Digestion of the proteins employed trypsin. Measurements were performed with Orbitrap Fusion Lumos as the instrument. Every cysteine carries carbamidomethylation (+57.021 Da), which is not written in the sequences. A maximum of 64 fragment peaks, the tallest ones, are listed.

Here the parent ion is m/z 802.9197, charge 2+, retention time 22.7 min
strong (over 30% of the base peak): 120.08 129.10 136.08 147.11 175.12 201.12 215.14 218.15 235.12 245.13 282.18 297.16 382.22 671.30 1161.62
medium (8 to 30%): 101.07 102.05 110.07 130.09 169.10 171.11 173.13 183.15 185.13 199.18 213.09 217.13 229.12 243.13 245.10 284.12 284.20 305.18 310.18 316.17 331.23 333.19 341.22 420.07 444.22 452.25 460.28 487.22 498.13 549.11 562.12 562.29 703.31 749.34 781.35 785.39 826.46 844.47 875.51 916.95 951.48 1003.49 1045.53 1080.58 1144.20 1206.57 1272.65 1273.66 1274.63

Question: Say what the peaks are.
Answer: 147.11 = y1+ +K, 218.15 = y2+ +A, 305.18 = y3+ +S, 452.25 = y4+ +F, 951.48 = y8+, 1161.62 = y10+ +PI, 245.13 = b2+ +FP, 316.17 = b3+ +A, 444.22 = b4+ +Q, 129.10 = y1-H2O+, 130.09 = y1-NH3+, 201.12 = y2-NH3+, 1272.65 = y11-NH3+, 217.13 = a2+, 297.16 = internal PAQ, 101.07 = imm Q, 102.05 = imm E, 120.08 = imm F, 1273.66 = y11-NH3+ isotope

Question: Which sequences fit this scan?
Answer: FPAQPIEQELFSAK (firm)

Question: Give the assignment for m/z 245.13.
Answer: The ion b2+ accounts for m/z 245.13: the first 2 residues (FP), charge 1+.